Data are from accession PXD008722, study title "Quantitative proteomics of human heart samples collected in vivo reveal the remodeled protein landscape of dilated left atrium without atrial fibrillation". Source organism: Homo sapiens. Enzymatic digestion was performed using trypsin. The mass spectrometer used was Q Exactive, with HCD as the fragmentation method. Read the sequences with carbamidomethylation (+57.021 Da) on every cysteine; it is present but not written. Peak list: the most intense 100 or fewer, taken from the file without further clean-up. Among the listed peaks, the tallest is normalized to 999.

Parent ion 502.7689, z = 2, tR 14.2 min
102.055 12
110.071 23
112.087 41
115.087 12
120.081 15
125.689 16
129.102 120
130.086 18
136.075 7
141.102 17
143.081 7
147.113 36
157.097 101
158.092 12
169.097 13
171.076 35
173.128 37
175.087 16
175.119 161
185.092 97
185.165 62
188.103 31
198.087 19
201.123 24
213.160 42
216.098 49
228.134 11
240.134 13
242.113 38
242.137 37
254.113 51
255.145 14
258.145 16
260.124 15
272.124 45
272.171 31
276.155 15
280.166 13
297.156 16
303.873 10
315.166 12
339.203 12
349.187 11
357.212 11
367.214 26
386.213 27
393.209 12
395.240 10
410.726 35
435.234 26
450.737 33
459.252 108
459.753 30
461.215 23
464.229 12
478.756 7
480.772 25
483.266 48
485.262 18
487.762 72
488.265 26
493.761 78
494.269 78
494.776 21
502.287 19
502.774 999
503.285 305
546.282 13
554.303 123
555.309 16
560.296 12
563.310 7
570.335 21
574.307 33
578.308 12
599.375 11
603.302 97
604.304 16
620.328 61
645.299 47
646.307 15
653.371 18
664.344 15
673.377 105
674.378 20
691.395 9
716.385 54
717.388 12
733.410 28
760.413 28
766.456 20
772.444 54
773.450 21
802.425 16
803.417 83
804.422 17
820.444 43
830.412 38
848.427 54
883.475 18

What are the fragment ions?
y1+ +R (175.119); y4+ +TMR (563.310); y5+ +G (620.328); y6+ +L (733.410); y6++ (367.214); y7+ +S (820.444); y7++ (410.726); y8++ +P (459.252); b2+ +SP (185.092); b3+ +S (272.124); b8+ (830.412); y1-NH3+ (158.092); y4-NH3+ (546.282); y5-NH3+ (603.302); y6-NH3+ (716.385); y7-H2O+ (802.425); y7-NH3+ (803.417); y8-NH3++ (450.737); b3-H2O+ (254.113); a2+ (157.097); precursor-H2O++ (493.761); int. SLG-H2O (240.134); int. SLG (258.145); immonium R-NH3 (112.087); y8++ M+1 (459.753); y5-NH3+ M+1 (604.304); y6-NH3+ M+1 (717.388); y7-NH3+ M+1 (804.422)

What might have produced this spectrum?
SPSLGTMRR
How sure: 99%

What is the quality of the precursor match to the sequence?
The expected m/z is 502.7689, making the error -0.1 ppm.

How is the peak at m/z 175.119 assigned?
Ion y1+ is the peak at m/z 175.119: the last residue (R), charge 1+.